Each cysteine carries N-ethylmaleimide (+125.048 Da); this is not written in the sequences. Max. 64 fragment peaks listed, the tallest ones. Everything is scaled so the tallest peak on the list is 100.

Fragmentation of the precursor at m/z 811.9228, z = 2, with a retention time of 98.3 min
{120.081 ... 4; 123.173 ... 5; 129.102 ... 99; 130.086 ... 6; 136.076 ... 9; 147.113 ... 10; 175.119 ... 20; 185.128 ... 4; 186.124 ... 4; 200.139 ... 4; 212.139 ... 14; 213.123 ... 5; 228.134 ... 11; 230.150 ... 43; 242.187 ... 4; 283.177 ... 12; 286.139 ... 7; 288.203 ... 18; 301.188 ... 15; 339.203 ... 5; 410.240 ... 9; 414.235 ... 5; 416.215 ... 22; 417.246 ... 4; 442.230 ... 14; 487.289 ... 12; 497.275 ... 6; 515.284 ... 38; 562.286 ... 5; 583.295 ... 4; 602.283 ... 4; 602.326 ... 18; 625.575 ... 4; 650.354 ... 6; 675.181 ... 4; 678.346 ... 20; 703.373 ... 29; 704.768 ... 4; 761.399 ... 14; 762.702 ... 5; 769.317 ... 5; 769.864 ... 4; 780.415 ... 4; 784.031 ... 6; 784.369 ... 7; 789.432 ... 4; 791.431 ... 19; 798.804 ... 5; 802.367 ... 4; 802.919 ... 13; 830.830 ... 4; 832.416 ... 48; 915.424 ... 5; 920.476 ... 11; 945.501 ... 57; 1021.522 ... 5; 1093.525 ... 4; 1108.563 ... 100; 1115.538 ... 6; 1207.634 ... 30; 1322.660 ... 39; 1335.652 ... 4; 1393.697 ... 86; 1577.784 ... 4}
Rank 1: TKADVYLETGQELR, 0.99
Monoisotopic mass: 1621.8312 Da
From protein: Organic cation transporter-like protein (Orct2, Q95R48)
Residues: 531-544
Taxon: Drosophila melanogaster
Neutral mass: 1621.831 Da
Order not fixed by the main ion series: G10-Q11
Labelled peaks:
{120.081 ... 4 unassigned; 123.173 ... 5 unassigned; 129.102 ... 99 unassigned; 130.086 ... 6 unassigned; 136.076 ... 9 imm. Y; 147.113 ... 10 unassigned; 175.119 ... 20 y1; 185.128 ... 4 unassigned; 186.124 ... 4 unassigned; 200.139 ... 4 int. KA; 212.139 ... 14 b2-H2O; 213.123 ... 5 b2-NH3; 228.134 ... 11 unassigned; 230.150 ... 43 b2; 242.187 ... 4 unassigned; 283.177 ... 12 b3-H2O; 286.139 ... 7 int. ADV; 288.203 ... 18 y2; 301.188 ... 15 b3; 339.203 ... 5 unassigned; 410.240 ... 9 unassigned; 414.235 ... 5 int. KADV; 416.215 ... 22 b4; 417.246 ... 4 y3; 442.230 ... 14 unassigned; 487.289 ... 12 a5; 497.275 ... 6 b5-H2O; 515.284 ... 38 b5; 562.286 ... 5 unassigned; 583.295 ... 4 unassigned; 602.283 ... 4 unassigned; 602.326 ... 18 y5; 625.575 ... 4 unassigned; 650.354 ... 6 a6; 675.181 ... 4 unassigned; 678.346 ... 20 b6; 703.373 ... 29 y6; 704.768 ... 4 unassigned; 761.399 ... 14 y13++; 762.702 ... 5 unassigned; 769.317 ... 5 unassigned; 769.864 ... 4 unassigned; 780.415 ... 4 unassigned; 784.031 ... 6 unassigned; 784.369 ... 7 unassigned; 789.432 ... 4 unassigned; 791.431 ... 19 b7; 798.804 ... 5 unassigned; 802.367 ... 4 unassigned; 802.919 ... 13 precursor-H2O++; 830.830 ... 4 unassigned; 832.416 ... 48 y7; 915.424 ... 5 unassigned; 920.476 ... 11 b8; 945.501 ... 57 y8; 1021.522 ... 5 b9; 1093.525 ... 4 unassigned; 1108.563 ... 100 y9; 1115.538 ... 6 unassigned; 1207.634 ... 30 y10; 1322.660 ... 39 y11; 1335.652 ... 4 b12; 1393.697 ... 86 y12; 1577.784 ... 4 unassigned}

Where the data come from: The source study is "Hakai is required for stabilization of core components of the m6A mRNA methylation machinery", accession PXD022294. Organism(s): Drosophila melanogaster. Recorded for this sample: strain: S2R+; material: cells; genotype: control knockdown (lacZ dsRNA). The protease here was trypsin. MS2 spectra: HCD, acquired on Q Exactive Plus.